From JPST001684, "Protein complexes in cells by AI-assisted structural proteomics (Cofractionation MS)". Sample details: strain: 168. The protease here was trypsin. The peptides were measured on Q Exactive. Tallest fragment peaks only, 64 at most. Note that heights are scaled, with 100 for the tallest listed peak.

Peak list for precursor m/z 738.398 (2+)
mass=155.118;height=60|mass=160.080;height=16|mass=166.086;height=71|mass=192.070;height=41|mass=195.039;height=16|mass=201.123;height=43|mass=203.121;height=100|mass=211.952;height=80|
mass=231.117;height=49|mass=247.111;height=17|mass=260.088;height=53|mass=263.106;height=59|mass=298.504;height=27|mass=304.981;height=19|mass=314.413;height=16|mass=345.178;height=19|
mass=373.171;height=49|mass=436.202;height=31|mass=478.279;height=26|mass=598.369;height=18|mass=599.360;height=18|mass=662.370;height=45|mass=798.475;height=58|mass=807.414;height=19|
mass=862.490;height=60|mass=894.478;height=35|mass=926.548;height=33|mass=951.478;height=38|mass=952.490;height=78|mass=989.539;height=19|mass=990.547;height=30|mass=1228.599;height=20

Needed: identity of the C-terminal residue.
Residue: arginine (R).

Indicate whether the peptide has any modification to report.
Affirmative: oxidation on M12.

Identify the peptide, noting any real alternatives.
ISGDLQSIILNM(+15.99)R [very strong]

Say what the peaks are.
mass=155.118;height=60 [?]|mass=160.080;height=16 [?]|mass=166.086;height=71 [?]|mass=192.070;height=41 [?]|mass=195.039;height=16 [?]|mass=201.123;height=43 [b2]|mass=203.121;height=100 [?]|mass=211.952;height=80 [?]|
mass=231.117;height=49 [?]|mass=247.111;height=17 [?]|mass=260.088;height=53 [internal-SGD]|mass=263.106;height=59 [?]|mass=298.504;height=27 [?]|mass=304.981;height=19 [?]|mass=314.413;height=16 [?]|mass=345.178;height=19 [a4]|
mass=373.171;height=49 [b4]|mass=436.202;height=31 [y3]|mass=478.279;height=26 [?]|mass=598.369;height=18 [y5-CH4SO]|mass=599.360;height=18 [?]|mass=662.370;height=45 [y5]|mass=798.475;height=58 [?]|mass=807.414;height=19 [?]|
mass=862.490;height=60 [y7]|mass=894.478;height=35 [?]|mass=926.548;height=33 [y8-CH4SO]|mass=951.478;height=38 [?]|mass=952.490;height=78 [?]|mass=989.539;height=19 [?]|mass=990.547;height=30 [y8]|mass=1228.599;height=20 [?]

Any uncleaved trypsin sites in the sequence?
Missed sites: 0.

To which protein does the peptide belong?
Chemotaxis protein CheA (cheA, P29072), residues 341 to 353.

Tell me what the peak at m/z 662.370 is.
The identity of the m/z 662.370 peak is y5: the last 5 residues (ILNMR), charge 1+.

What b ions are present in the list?
b2 and b4.